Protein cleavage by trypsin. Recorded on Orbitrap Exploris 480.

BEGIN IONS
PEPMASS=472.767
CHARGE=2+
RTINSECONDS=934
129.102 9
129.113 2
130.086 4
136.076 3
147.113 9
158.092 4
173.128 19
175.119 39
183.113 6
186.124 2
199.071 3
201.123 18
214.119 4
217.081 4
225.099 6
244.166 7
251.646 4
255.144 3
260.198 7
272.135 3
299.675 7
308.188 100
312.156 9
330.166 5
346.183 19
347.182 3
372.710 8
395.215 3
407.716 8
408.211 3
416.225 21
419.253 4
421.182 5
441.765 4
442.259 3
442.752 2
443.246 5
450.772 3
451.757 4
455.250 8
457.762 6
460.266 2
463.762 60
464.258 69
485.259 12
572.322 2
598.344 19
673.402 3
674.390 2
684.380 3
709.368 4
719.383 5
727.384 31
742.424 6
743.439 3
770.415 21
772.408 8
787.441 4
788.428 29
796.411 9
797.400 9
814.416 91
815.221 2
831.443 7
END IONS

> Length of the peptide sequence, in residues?
8 amino acid residues.

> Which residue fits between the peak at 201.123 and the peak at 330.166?
Delta = 129.043; match: glutamate (E) (residue mass 129.043).

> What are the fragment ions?
175.12 y1 +R, 346.18 y3 +GN, 251.65 y4^2 +R, 308.19 y5^2 +L, 372.71 y6^2 +E, 831.44 y7 +S, 416.23 y7^2, 201.12 b2 +IS, 330.17 b3 +E, 443.25 b4 +L, 770.42 b7 +RGN, 158.09 y1-NH3, 272.14 y2-NH3, 485.26 y4-NH3, 598.34 y5-NH3, 299.68 y5-NH3^2, 727.38 y6-NH3, 814.42 y7-NH3, 407.72 y7-NH3^2, 183.11 b2-H2O, 312.16 b3-H2O, 173.13 a2, 742.42 a7, 463.76 parent-H2O^2, 464.26 parent-NH3^2, 199.07 internal-SE-H2O, 217.08 internal-SE, 129.11 Imm-R

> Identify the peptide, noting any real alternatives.
ISELRGNR
Reliability: very high